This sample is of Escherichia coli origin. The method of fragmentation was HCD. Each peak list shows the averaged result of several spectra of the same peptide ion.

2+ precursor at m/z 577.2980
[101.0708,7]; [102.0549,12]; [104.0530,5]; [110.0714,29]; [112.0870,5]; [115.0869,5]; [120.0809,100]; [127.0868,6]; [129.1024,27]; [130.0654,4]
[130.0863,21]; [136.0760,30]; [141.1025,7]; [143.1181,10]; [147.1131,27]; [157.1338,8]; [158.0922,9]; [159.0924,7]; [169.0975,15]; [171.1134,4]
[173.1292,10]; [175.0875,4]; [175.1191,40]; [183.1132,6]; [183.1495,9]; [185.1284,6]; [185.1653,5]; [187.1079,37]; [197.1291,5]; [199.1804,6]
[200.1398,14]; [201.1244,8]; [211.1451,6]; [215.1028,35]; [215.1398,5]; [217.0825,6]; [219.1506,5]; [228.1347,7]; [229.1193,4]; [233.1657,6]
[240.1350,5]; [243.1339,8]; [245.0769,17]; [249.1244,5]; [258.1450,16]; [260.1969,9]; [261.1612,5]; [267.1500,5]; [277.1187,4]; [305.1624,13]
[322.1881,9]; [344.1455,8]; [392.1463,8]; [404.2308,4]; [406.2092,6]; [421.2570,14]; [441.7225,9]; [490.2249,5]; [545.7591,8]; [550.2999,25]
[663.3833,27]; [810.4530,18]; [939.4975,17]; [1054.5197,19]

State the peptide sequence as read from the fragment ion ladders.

Precursor m/z 577.2980 at 2+ works out to 1152.581 Da neutral mass.

With water plus a proton (19.018) as the starting point, the y ladder from the C-terminus reads:
y1 175.1191: +156.1013 = R
y2 322.1881: +147.0690 = F
y3 421.2570: +99.0689 = V
y4 550.2999: +129.0429 = E
y5 663.3833: +113.0834 = L/I
y6 810.4530: +147.0697 = F
y7 939.4975: +129.0445 = E
y8 1054.5197: +115.0222 = D
From the last y ion to the intact peptide (MH+): 99.07 = V

Start at 1.007 (a proton) and follow the b series from the N-terminus:
b2 215.1028: +214.0955 = tentatively D + V, order unknown
b3 344.1455: +129.0427 = E

We match the spectrum to VDEFIEVFR, calculated mass 1152.582 Da. The ladders do not distinguish L from I.

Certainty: 0.99
Fragment ions:
- 102.0549: Imm-E
- 112.0870: Imm-R-NH3
- 120.0809: Imm-F
- 158.0922: y1-NH3
- 175.1191: y1
- 187.1079: a2
- 201.1244: int EV-CO
- 215.1028: b2
- 215.1398: int IE-CO
- 217.0825: int DE-CO
- 229.1193: int EV
- 233.1657: int FI-CO
- 243.1339: int IE
- 245.0769: int DE
- 249.1244: int EF-CO
- 261.1612: int FI
- 277.1187: int EF
- 305.1624: y2-NH3
- 322.1881: y2
- 344.1455: b3
- 392.1463: int DEF
- 404.2308: y3-NH3
- 421.2570: y3
- 550.2999: y4
- 663.3833: y5
- 810.4530: y6
- 939.4975: y7
- 1054.5197: y8